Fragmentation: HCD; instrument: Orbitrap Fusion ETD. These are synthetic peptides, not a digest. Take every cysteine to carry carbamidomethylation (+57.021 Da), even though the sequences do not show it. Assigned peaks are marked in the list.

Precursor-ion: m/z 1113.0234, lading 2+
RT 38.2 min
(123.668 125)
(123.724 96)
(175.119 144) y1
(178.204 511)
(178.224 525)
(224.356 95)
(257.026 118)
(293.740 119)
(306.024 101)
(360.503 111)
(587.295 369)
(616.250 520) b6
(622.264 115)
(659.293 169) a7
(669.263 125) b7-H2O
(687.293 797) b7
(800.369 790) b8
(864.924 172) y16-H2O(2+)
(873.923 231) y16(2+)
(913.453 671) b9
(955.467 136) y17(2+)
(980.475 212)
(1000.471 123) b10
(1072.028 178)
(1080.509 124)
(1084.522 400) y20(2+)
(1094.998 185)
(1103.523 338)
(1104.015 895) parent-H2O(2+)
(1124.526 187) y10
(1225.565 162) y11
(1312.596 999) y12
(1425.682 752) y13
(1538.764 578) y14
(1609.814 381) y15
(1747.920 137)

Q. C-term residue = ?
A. Arginine (R).

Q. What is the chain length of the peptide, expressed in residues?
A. The peptide has 21 residues.

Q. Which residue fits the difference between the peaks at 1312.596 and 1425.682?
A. The interval measures 113.086 and matches leucine or isoleucine (L/I), residue mass 113.084.

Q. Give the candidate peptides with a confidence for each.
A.
- GGNSYHALLSTTSSTGGWCIR | almost certain

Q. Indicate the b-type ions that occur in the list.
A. b6, b7, b8, b9 and b10.

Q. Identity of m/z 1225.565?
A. The ion observed at m/z 1225.565 is y11. It represents the last 11 residues (TTSSTGGWCIR), charge 1+.